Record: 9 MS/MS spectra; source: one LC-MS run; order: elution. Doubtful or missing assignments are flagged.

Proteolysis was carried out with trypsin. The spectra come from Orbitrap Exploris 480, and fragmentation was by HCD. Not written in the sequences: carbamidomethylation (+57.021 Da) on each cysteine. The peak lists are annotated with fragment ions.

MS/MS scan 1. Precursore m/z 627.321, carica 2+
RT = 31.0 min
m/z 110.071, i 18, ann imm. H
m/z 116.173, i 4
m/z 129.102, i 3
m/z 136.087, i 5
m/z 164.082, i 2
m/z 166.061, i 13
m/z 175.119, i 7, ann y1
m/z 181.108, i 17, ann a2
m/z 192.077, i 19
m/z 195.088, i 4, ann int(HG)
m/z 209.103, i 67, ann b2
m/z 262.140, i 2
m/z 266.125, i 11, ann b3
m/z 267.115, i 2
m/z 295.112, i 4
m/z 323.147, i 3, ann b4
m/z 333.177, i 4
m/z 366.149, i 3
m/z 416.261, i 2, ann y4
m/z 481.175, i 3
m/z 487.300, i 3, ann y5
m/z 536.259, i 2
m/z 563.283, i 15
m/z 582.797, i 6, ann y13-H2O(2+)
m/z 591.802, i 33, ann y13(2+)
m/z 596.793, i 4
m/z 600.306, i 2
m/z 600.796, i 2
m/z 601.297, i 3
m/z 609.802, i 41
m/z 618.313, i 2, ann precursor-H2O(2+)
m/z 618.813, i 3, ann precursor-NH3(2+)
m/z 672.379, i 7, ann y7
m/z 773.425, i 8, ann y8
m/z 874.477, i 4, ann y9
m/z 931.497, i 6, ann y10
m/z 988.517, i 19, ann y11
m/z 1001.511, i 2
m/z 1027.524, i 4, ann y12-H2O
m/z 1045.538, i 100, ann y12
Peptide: AHGGGTTGQAGALR
How sure: confident, 99%
Share of listed intensity explained: 71%
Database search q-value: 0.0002
Precursor neutral mass: 1252.627 Da
Peptide ends: one end was not made by the enzyme

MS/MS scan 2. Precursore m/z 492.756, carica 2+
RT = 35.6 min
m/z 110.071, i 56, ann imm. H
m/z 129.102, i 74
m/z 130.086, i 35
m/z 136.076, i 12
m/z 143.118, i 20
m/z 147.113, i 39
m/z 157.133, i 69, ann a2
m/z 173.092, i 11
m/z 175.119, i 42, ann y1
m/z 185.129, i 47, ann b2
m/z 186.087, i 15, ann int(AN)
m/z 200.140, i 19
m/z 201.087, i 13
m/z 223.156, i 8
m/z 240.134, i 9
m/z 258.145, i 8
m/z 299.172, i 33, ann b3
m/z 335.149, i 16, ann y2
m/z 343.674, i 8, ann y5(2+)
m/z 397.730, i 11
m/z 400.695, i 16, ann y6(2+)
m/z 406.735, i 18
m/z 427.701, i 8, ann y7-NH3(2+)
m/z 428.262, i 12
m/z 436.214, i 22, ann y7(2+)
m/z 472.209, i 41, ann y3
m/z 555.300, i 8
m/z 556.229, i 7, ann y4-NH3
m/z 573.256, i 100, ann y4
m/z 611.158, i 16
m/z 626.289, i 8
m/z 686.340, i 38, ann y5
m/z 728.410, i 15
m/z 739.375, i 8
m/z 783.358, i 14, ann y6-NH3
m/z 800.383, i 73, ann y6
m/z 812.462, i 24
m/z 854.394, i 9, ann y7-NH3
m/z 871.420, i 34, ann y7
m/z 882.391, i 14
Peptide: LANLTHCR
How sure: confident, 99%
Share of listed intensity explained: 63%
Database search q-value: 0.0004
Precursor neutral mass: 983.497 Da
Peptide ends: one end was not made by the enzyme

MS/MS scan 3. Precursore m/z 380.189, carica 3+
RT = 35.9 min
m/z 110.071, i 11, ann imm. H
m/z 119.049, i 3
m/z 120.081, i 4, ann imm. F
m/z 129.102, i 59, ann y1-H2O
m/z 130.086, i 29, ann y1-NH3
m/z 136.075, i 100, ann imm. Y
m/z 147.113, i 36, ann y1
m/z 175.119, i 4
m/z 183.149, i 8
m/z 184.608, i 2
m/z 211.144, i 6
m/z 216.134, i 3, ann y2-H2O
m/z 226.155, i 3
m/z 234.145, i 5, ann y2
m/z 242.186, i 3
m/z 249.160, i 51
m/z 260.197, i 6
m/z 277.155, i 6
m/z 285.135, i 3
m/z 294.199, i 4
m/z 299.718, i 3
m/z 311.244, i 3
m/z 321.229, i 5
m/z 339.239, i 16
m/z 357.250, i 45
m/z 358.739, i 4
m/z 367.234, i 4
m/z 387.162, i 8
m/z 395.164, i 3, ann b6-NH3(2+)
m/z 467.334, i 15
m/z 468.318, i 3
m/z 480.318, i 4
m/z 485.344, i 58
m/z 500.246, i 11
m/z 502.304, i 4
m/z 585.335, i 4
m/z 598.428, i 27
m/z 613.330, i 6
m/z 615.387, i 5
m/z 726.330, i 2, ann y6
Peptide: KFHYDDVSK
How sure: tentative, 45%
Precursor neutral mass: 1137.545 Da

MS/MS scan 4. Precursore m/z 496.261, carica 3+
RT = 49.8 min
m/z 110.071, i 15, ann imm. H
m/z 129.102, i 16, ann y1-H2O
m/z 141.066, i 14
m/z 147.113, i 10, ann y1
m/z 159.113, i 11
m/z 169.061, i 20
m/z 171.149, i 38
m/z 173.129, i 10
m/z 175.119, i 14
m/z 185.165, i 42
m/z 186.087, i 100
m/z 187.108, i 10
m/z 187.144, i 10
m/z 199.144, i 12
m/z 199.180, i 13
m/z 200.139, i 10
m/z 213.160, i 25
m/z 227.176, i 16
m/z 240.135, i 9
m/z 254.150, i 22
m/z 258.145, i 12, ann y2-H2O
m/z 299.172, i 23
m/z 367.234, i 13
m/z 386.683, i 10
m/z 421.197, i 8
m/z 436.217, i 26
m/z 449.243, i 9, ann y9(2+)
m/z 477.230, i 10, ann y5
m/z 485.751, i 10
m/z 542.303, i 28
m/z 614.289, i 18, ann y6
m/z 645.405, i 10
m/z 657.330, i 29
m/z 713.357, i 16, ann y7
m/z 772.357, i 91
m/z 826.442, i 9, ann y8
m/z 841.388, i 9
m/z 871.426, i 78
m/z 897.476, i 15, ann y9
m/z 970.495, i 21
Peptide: ESIASVAIVHGGSEK with an M+3 precursor
How sure: fairly confident, 90%
Share of listed intensity explained: 15%
Precursor neutral mass: 1485.761 Da (M+3 peak)

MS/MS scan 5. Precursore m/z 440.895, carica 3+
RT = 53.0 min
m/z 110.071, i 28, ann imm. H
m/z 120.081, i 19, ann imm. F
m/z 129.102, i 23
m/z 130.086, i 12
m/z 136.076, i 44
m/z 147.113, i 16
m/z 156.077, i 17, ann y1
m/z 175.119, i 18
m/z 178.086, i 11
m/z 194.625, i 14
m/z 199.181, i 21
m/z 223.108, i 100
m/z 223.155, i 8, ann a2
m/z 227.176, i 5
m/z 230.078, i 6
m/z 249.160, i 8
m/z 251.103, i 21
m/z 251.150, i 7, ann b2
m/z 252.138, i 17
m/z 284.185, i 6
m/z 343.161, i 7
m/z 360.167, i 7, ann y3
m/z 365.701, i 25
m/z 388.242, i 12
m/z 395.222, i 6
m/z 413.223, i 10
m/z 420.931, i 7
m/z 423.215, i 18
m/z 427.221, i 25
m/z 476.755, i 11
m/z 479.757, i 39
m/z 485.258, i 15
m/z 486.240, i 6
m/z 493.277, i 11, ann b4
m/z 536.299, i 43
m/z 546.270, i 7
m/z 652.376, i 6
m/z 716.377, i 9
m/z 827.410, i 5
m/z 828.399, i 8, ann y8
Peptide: HIIEPGNSIGFH
How sure: tentative, 55%
Precursor neutral mass: 1319.663 Da

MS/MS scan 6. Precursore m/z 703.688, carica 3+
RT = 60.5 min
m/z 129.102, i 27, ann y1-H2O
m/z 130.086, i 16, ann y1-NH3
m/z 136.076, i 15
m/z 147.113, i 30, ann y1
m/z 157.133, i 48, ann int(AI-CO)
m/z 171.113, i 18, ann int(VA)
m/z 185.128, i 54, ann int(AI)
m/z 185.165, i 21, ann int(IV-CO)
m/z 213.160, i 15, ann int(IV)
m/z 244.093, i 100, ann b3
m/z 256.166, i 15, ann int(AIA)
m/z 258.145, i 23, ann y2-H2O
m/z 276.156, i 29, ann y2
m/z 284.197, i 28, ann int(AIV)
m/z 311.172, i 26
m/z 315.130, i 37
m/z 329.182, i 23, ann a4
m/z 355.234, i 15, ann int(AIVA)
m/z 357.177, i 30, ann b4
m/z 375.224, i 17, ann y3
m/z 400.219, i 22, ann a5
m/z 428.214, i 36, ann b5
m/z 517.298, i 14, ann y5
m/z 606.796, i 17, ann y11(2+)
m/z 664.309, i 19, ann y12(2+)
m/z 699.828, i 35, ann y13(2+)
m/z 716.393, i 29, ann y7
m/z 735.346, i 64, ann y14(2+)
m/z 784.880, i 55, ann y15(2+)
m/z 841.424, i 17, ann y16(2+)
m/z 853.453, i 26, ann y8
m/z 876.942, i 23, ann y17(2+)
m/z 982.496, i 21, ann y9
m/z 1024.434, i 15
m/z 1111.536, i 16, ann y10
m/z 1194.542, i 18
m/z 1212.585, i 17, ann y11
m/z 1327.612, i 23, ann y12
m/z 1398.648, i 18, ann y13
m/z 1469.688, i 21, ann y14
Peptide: GDAIAIVAADTEEHAQAAVEK
How sure: confident, 99%
Share of listed intensity explained: 90%
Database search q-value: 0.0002
Precursor neutral mass: 2108.042 Da
Peptide ends: one end was not made by the enzyme

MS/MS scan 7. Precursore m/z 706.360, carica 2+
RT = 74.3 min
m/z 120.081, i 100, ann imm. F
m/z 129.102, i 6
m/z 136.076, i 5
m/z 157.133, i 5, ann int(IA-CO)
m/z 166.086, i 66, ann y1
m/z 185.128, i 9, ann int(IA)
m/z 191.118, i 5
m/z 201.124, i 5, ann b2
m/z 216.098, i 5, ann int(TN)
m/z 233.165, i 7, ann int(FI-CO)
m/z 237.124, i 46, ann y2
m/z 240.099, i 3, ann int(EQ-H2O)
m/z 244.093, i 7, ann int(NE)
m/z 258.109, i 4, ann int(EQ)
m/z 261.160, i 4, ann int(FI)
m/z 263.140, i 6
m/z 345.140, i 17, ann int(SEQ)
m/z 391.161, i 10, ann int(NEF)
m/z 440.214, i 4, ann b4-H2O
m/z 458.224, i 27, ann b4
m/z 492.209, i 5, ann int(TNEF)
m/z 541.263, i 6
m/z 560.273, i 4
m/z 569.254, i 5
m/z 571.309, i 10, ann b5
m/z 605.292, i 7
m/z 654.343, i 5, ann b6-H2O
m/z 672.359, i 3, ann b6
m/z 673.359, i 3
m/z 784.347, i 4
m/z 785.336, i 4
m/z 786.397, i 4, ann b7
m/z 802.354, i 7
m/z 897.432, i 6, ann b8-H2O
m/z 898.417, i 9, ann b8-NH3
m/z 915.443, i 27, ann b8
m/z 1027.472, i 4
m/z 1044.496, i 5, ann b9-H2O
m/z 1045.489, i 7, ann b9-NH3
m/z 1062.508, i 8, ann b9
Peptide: ISEQLTNEFIAF
How sure: confident, 99%
Share of listed intensity explained: 86%
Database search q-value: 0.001
Precursor neutral mass: 1410.705 Da
Peptide ends: one end was not made by the enzyme

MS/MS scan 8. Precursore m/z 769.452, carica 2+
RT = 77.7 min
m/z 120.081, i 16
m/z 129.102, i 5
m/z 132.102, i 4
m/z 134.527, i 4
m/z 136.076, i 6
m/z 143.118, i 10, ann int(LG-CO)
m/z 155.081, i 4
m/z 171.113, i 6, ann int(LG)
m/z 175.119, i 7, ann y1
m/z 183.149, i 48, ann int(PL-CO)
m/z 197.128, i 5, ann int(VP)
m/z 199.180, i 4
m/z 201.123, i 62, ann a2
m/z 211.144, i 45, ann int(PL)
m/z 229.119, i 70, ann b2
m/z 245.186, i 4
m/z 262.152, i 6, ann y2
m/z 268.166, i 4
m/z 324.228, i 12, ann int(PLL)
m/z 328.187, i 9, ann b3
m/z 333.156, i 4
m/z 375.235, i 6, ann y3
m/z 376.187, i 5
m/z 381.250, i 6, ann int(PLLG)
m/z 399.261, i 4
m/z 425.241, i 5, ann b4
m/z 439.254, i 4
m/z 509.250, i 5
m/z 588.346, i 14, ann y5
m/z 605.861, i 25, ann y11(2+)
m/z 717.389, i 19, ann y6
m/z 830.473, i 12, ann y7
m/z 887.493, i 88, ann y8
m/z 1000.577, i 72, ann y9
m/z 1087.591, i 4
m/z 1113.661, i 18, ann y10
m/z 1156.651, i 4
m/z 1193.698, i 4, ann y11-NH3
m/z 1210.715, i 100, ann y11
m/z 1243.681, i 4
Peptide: DIVPLLGLENVLSR
How sure: confident, 99%
Share of listed intensity explained: 89%
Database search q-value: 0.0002
Precursor neutral mass: 1536.889 Da
Peptide ends: one end was not made by the enzyme

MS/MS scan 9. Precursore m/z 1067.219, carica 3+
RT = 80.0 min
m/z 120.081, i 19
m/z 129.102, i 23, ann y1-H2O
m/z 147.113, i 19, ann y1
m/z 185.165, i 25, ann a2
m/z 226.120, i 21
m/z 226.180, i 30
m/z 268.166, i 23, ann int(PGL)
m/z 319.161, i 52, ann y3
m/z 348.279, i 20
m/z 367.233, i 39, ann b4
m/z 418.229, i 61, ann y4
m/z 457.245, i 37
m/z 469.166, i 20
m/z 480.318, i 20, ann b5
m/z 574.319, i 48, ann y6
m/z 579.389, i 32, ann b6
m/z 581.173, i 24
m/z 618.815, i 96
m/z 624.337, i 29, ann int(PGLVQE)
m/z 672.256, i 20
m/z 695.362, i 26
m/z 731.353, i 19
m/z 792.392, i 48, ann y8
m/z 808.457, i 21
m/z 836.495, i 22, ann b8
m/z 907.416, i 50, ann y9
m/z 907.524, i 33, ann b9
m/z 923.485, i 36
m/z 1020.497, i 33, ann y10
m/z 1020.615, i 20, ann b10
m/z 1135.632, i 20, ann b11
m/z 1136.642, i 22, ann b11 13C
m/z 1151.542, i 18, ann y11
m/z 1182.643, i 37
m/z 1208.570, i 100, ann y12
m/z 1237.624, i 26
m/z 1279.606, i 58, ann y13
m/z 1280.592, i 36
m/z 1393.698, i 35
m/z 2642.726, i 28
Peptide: LVPGLVQEALDAGNAAGDILAGMIDSMGVVGDK with an M+3 precursor
How sure: confident, 98%
Share of listed intensity explained: 59%
Precursor neutral mass: 3198.635 Da (M+3 peak)